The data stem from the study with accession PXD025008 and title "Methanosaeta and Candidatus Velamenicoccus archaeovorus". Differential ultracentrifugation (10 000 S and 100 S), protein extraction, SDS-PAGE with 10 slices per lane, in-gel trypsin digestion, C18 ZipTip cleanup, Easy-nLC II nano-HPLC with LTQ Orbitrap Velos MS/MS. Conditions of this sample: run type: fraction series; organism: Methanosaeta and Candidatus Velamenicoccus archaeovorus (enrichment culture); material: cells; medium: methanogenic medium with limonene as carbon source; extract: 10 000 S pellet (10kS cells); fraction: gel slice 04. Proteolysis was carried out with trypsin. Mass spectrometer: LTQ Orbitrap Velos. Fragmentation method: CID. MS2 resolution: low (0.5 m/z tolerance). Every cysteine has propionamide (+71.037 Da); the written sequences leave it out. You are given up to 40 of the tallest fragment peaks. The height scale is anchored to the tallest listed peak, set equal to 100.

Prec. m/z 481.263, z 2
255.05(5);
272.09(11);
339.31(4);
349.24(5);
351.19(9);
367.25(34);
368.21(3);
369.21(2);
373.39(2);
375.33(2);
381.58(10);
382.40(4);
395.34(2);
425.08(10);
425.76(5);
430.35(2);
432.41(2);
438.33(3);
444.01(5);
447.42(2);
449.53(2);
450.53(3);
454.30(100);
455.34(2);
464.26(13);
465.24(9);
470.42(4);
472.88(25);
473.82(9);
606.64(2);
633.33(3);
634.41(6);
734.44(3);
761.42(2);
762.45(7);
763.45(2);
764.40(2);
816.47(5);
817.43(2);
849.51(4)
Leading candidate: LSKEEIDK - 90%
Formula: C41H72N10O16
Share of listed intensity explained: 11%
Neutral mass: 960.511 Da
Residues whose order the peaks leave open: D7-K8
Peak labels:
255.05(5) (?);
272.09(11) (?);
339.31(4) (?);
349.24(5) (?);
351.19(9) (b6²⁺);
367.25(34) (?);
368.21(3) (?);
369.21(2) (?);
373.39(2) (?);
375.33(2) (y3);
381.58(10) (y6²⁺);
382.40(4) (?);
395.34(2) (?);
425.08(10) (y7²⁺);
425.76(5) (?);
430.35(2) (?);
432.41(2) (?);
438.33(3) (?);
444.01(5) (?);
447.42(2) (?);
449.53(2) (?);
450.53(3) (?);
454.30(100) (?);
455.34(2) (?);
464.26(13) (?);
465.24(9) (?);
470.42(4) (?);
472.88(25) (?);
473.82(9) (?);
606.64(2) (?);
633.33(3) (y5);
634.41(6) (?);
734.44(3) (?);
761.42(2) (y6);
762.45(7) (?);
763.45(2) (?);
764.40(2) (?);
816.47(5) (?);
817.43(2) (?);
849.51(4) (?)